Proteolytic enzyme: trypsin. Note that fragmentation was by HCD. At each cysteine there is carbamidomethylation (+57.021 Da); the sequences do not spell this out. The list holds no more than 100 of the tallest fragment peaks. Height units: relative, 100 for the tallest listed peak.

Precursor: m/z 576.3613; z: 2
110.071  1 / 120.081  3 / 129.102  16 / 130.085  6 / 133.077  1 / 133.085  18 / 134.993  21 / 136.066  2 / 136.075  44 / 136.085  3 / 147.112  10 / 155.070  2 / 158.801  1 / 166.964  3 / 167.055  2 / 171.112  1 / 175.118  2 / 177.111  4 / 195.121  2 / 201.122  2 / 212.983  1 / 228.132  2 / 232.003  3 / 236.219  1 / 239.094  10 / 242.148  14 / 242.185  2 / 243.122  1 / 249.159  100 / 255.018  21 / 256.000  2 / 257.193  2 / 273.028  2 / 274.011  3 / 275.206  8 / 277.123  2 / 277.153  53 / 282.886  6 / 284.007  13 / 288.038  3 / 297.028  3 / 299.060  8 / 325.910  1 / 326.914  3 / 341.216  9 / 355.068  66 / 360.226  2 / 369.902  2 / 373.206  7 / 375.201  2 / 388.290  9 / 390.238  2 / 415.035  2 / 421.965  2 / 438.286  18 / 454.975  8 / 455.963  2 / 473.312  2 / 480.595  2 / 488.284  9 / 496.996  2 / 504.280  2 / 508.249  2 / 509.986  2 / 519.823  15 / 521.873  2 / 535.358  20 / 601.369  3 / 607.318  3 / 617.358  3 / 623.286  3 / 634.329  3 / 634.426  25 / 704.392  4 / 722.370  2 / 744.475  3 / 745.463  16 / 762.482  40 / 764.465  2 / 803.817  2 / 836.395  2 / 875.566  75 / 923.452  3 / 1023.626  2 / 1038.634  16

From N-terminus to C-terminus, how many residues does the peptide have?
Residues: 9.

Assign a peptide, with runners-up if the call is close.
LYIQVFLKK
P(correct): 99%

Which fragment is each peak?
147.112 y1 | 275.206 y2 | 388.290 y3 | 535.358 y4 | 634.426 y5 | 762.482 y6 | 875.566 y7 | 438.286 y7++ | 1038.634 y8 | 519.823 y8++ | 277.153 b2 | 390.238 b3 | 617.358 b5 | 129.102 y1-H2O | 130.085 y1-NH3 | 745.463 y6-NH3 | 249.159 a2 | 228.132 internal QV | 242.148 internal IQ | 242.185 internal LK | 341.216 internal IQV | 360.226 internal VFL | 375.201 internal QVF | 488.284 internal IQVF | 504.280 internal YIQV | 120.081 Imm-F | 136.075 Imm-Y

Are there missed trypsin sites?
missed=1; after K8.